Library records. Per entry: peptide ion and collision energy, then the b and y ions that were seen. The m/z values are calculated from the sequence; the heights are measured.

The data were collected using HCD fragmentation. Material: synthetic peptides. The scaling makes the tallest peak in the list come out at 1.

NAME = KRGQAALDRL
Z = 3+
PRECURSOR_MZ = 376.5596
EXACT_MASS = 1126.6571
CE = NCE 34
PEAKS
1) 132.102|0.22 [y1]
2) 143.105|0.01 [b2^2]
3) 171.616|0.04 [b3^2]
4) 235.645|0.03 [b4^2]
5) 258.661|0.05 [y4^2]
6) 271.164|0.08 [b5^2]
7) 288.203|0.35 [y2]
8) 306.682|0.09 [b6^2]
9) 342.225|0.06 [b3]
10) 403.230|0.98 [y3]
11) 420.738|0.02 [b8^2]
12) 470.283|0.12 [b4]
13) 500.288|0.12 [y9^2]
14) 516.314|1.00 [y4]
15) 541.320|0.13 [b5]
16) 587.351|0.45 [y5]
17) 612.358|0.11 [b6]
18) 658.388|0.14 [y6]

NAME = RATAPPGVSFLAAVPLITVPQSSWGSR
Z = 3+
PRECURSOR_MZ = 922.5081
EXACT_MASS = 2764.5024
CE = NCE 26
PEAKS
1) 175.119|0.02 [y1]
2) 319.172|0.02 [y3]
3) 375.716|0.03 [b8^2]
4) 400.230|0.06 [b4]
5) 419.233|0.04 [b9^2]
6) 452.717|0.07 [y8^2]
7) 492.767|0.14 [b10^2]
8) 497.283|0.01 [b5]
9) 502.251|0.01 [y9^2]
10) 505.252|0.01 [y4]
11) 549.309|0.55 [b11^2]
12) 584.827|1.00 [b12^2]
13) 592.284|0.02 [y5]
14) 620.346|0.83 [b13^2]
15) 651.357|0.01 [b7]
16) 669.880|0.44 [b14^2]
17) 679.316|0.02 [y6]
18) 714.386|0.27 [y13^2]
19) 718.406|0.06 [b15^2]
20) 750.426|0.07 [b8]
21) 763.920|0.03 [y14^2]
22) 774.948|0.04 [b16^2]
23) 807.374|0.01 [y7]
24) 831.490|0.06 [b17^2]
25) 837.458|0.05 [b9]
26) 882.014|0.05 [b18^2]
27) 904.427|0.84 [y8]
28) 931.549|0.02 [b19^2]
29) 984.526|0.09 [b10]
30) 1003.496|0.14 [y9]
31) 1097.610|0.03 [b11]
32) 1104.543|0.22 [y10]
33) 1168.647|0.04 [b12]
34) 1217.627|0.09 [y11]
35) 1239.684|0.13 [b13]
36) 1330.711|0.02 [y12]
37) 1338.753|0.44 [b14]
38) 1427.764|0.88 [y13]
39) 1526.833|0.03 [y14]

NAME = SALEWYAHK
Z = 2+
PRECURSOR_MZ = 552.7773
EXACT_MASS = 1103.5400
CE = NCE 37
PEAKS
1) 147.113|0.15 [y1]
2) 159.076|0.78 [b2]
3) 259.640|0.01 [y4^2]
4) 272.160|0.32 [b3]
5) 284.172|1.00 [y2]
6) 352.679|0.03 [y5^2]
7) 355.209|0.57 [y3]
8) 401.203|0.07 [b4]
9) 417.201|0.02 [y6^2]
10) 473.743|0.06 [y7^2]
11) 509.261|0.01 [y8^2]
12) 518.272|0.43 [y4]
13) 587.282|0.02 [b5]
14) 704.352|0.58 [y5]
15) 750.346|0.01 [b6]
16) 821.383|0.01 [b7]
17) 833.394|0.41 [y6]
18) 946.478|0.18 [y7]
19) 958.442|0.01 [b8]
20) 1017.515|0.02 [y8]

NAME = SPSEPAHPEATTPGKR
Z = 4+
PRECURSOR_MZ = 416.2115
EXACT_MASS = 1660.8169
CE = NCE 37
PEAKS
1) 153.101|0.02 [y4^3]
2) 175.119|0.36 [y1]
3) 185.092|0.29 [b2]
4) 229.148|0.40 [y4^2]
5) 272.124|0.04 [b3]
6) 279.672|0.02 [y5^2]
7) 303.214|0.06 [y2]
8) 319.510|0.03 [y9^3]
9) 353.661|0.01 [b7^2]
10) 360.235|0.47 [y3]
11) 365.196|0.01 [y10^3]
12) 365.714|0.01 [y7^2]
13) 401.167|0.03 [b4]
14) 421.226|0.02 [y12^3]
15) 457.288|1.00 [y4]
16) 466.709|0.02 [b9^2]
17) 478.762|0.11 [y9^2]
18) 502.228|0.02 [b10^2]
19) 547.291|0.07 [y10^2]
20) 558.336|0.09 [y5]
21) 569.257|0.01 [b6]
22) 582.810|0.01 [y11^2]
23) 631.336|0.08 [y12^2]
24) 659.383|0.09 [y6]
25) 706.315|0.02 [b7]
26) 730.421|0.18 [y7]
27) 739.373|0.01 [y14^2]
28) 859.463|0.11 [y8]
29) 956.516|0.44 [y9]
30) 1003.448|0.01 [b10]
31) 1093.575|0.01 [y10]
32) 1164.612|0.01 [y11]

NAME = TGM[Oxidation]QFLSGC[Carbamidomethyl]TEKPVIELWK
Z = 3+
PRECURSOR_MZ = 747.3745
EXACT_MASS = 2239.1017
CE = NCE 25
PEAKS
1) 147.113|0.09 [y1]
2) 159.076|0.11 [b2]
3) 306.112|0.24 [b3]
4) 333.192|0.09 [y2]
5) 434.170|0.20 [b4]
6) 442.766|0.04 [y7^2]
7) 446.276|0.06 [y3]
8) 506.813|0.04 [y8^2]
9) 581.239|0.21 [b5]
10) 621.858|0.07 [y10^2]
11) 694.323|0.18 [b6]
12) 730.384|0.41 [y12^2]
13) 773.900|0.77 [y13^2]
14) 781.355|0.04 [b7]
15) 830.442|1.00 [y14^2]
16) 884.524|0.22 [y7]
17) 897.924|0.05 [b16^2]
18) 903.977|0.97 [y15^2]
19) 968.006|0.79 [y16^2]
20) 1041.524|0.08 [y17^2]

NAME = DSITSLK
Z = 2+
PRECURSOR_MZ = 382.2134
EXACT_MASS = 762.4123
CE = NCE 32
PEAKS
1) 147.113|0.41 [y1]
2) 203.066|0.18 [b2]
3) 260.197|0.29 [y2]
4) 347.229|0.37 [y3]
5) 448.277|1.00 [y4]
6) 561.361|0.42 [y5]
7) 648.393|0.07 [y6]

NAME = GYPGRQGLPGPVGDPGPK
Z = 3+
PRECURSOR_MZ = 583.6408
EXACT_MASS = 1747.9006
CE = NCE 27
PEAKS
1) 147.113|0.04 [y1]
2) 221.092|0.08 [b2]
3) 244.166|0.05 [y2]
4) 301.187|0.02 [y3]
5) 383.708|0.22 [y8^2]
6) 398.240|1.00 [y4]
7) 412.219|0.03 [y9^2]
8) 415.219|0.10 [b8^2]
9) 460.745|0.72 [y10^2]
10) 463.746|0.03 [b9^2]
11) 492.257|0.03 [b10^2]
12) 517.287|0.01 [y11^2]
13) 531.267|0.02 [b5]
14) 540.783|0.01 [b11^2]
15) 570.288|0.09 [y6]
16) 590.317|0.01 [b12^2]
17) 659.326|0.01 [b6]
18) 669.357|0.05 [y7]
19) 676.341|0.01 [b14^2]
20) 716.389|0.07 [y15^2]
21) 764.915|0.82 [y16^2]
22) 766.409|0.15 [y8]
23) 823.431|0.16 [y9]
24) 829.432|0.51 [b8]
25) 920.484|0.26 [y10]
26) 983.506|0.07 [b10]

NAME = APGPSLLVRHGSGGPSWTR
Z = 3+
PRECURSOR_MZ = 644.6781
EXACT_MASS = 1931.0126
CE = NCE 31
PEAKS
1) 169.097|0.14 [b2]
2) 175.119|0.07 [y1]
3) 226.119|0.06 [b3]
4) 521.247|0.02 [y10^2]
5) 599.297|0.06 [y11^2]
6) 648.831|0.13 [y12^2]
7) 703.352|0.01 [y6]
8) 705.373|0.27 [y13^2]
9) 760.374|0.04 [y7]
10) 761.916|0.16 [y14^2]
11) 805.432|0.21 [y15^2]
12) 853.958|0.34 [y16^2]
13) 882.469|1.00 [y17^2]
14) 904.427|0.05 [y9]
15) 930.995|0.07 [y18^2]
16) 1041.486|0.04 [y10]

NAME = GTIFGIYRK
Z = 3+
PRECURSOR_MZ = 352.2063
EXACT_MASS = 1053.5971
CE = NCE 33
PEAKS
1) 147.113|0.18 [y1]
2) 159.076|0.13 [b2]
3) 290.184|0.02 [y4^2]
4) 303.214|0.08 [y2]
5) 318.695|0.09 [y5^2]
6) 392.229|0.12 [y6^2]
7) 466.277|0.44 [y3]
8) 579.361|0.17 [y4]
9) 636.383|1.00 [y5]
10) 783.451|0.34 [y6]

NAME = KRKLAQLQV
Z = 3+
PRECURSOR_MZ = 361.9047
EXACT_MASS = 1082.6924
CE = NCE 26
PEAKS
1) 118.086|0.33 [y1]
2) 299.213|0.03 [b5^2]
3) 363.243|0.35 [b6^2]
4) 419.785|1.00 [b7^2]
5) 483.814|0.48 [b8^2]
6) 526.382|0.03 [b4]
7) 597.419|0.04 [b5]
8) 725.478|0.06 [b6]

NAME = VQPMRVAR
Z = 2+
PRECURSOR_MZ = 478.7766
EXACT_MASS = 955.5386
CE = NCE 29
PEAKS
1) 175.119|0.57 [y1]
2) 228.134|0.69 [b2]
3) 345.224|0.04 [y3]
4) 365.213|1.00 [y6^2]
5) 429.242|0.25 [y7^2]
6) 612.329|0.04 [b5]
7) 711.397|0.05 [b6]
8) 729.419|0.80 [y6]
9) 782.434|0.21 [b7]